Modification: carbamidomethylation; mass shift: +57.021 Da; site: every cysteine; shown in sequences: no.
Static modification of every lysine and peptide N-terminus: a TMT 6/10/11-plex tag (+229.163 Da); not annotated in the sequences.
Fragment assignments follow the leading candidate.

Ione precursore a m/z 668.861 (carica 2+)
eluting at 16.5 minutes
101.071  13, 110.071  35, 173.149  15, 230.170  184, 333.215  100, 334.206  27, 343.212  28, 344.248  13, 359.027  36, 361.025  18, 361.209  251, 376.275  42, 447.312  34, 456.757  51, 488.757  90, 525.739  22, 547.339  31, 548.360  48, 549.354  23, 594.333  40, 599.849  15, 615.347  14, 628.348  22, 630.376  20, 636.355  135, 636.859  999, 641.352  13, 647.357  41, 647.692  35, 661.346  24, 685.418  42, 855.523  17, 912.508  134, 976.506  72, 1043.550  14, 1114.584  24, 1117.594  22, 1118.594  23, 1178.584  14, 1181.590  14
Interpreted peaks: 101.071 immonium Q | 230.170 cleaved tag | 333.215 a1+ | 361.209 b1+ | 376.275 y1+ | 456.757 y7-CH4SO++ | 488.757 y7++ | 547.339 y3+ | 630.376 y4-CH4SO+ | 636.859 p-CH4SO++ | 912.508 y7-CH4SO+ | 976.506 y7+
Call: MPGQM(+15.99)GNK 0.90
Chemical formula: C50[13C]8H99N13[15N]2O16S2
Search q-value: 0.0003
Source protein: Large ribosomal subunit protein uL3 (rplC, A0A6P1ZDV1)
Protein positions: 162-169
Precursor neutral mass: 1335.707 Da
Order not shown by the fragments: P2-M5, G6-N7

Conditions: The sample derives from Oceanidesulfovibrio marinus. Sample details: run type: fraction series; strain: CS1; material: cells. Proteins were cut into peptides with trypsin. Fragmentation was carried out by HCD, with Q Exactive Plus as the instrument.